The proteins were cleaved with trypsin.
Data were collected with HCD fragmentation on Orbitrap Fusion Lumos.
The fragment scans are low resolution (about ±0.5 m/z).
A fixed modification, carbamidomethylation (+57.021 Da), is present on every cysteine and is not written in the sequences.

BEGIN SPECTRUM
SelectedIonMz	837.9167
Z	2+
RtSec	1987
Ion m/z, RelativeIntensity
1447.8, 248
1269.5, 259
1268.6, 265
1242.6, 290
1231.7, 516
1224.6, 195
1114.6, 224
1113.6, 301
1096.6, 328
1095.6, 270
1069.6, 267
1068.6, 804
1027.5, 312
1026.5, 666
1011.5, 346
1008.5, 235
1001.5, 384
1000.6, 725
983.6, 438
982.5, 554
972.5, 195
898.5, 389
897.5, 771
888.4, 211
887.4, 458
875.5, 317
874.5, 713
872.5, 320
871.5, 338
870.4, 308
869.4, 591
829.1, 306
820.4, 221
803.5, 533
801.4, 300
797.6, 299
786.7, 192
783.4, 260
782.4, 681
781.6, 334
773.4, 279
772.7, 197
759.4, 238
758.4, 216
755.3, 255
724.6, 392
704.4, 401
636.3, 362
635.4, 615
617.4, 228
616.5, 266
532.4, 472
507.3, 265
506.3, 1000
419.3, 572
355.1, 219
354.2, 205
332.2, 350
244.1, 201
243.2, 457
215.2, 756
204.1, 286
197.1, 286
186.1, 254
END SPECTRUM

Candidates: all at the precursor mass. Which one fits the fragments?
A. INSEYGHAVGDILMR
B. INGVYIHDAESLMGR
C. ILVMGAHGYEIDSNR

Select A (INSEYGHAVGDILMR).

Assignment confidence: 99%
Labelled peaks:
mz,ion
419.3,y3
506.3,y9++
532.4,y4
616.5,y11++
704.4,y6
724.6,y13++
773.4,a7
781.6,y14++
801.4,b7
803.5,y7
829.1,precursor-H2O++
874.5,y8
875.5,y8 13C
1011.5,y9
1068.6,y10
1069.6,y10 13C
1231.7,y11
1447.8,y13